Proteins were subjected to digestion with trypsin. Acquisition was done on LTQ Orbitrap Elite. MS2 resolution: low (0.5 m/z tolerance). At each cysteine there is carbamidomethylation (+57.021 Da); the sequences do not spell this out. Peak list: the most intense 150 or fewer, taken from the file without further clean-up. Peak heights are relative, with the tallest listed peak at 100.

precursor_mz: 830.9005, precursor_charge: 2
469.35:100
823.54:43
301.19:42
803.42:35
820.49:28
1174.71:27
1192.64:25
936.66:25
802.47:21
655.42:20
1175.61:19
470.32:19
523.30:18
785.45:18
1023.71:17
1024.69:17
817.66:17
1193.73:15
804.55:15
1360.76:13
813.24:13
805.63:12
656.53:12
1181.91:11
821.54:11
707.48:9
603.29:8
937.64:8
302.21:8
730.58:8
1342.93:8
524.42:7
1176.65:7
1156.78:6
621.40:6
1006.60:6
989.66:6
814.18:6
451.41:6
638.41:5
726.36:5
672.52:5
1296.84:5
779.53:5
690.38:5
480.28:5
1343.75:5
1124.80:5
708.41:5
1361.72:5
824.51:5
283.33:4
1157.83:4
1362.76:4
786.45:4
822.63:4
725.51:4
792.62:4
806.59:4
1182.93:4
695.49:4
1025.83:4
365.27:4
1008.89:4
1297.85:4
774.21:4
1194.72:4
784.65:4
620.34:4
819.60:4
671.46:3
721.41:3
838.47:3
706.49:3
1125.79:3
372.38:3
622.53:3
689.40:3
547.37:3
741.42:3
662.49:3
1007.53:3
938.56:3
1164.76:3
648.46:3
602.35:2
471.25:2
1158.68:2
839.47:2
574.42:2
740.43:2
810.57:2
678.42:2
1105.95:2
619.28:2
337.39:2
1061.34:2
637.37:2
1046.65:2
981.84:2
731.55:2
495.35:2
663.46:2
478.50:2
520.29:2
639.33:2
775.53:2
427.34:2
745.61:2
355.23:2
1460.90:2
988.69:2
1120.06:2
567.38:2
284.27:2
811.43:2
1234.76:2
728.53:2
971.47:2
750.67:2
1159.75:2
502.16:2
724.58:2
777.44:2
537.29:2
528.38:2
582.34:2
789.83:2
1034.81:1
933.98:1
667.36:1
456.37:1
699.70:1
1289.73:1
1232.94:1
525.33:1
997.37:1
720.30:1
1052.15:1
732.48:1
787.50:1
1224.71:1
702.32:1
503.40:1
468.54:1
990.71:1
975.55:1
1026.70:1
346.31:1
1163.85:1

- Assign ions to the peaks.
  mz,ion
301.19,y3
372.38,y4
469.35,y5
655.42,y6
823.54,y8
936.66,y9
1023.71,y10
1124.80,y11
1181.91,y12
1296.84,y13
730.58,y14++
365.27,b3
480.28,b4
725.51,b7
838.47,b8
1192.64,b11
1360.76,b13
283.33,y3-H2O
451.41,y5-H2O
620.34,b6-H2O
621.40,b6-NH3
707.48,b7-H2O
820.49,b8-H2O
1174.71,b11-H2O
470.32,y5 isotope
622.53,b6-NH3 isotope
821.54,b8-H2O isotope
824.51,y8 isotope
937.64,y9 isotope
1125.79,y11 isotope
1182.93,y12 isotope
1193.73,b11 isotope
1297.85,y13 isotope
1361.72,b13 isotope

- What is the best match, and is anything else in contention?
  - SNYDGTSLPAWPAPGK: confident, 99%

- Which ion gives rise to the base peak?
  Peak at m/z 469.35, assigned y5: the last 5 residues (PAPGK), charge 1+.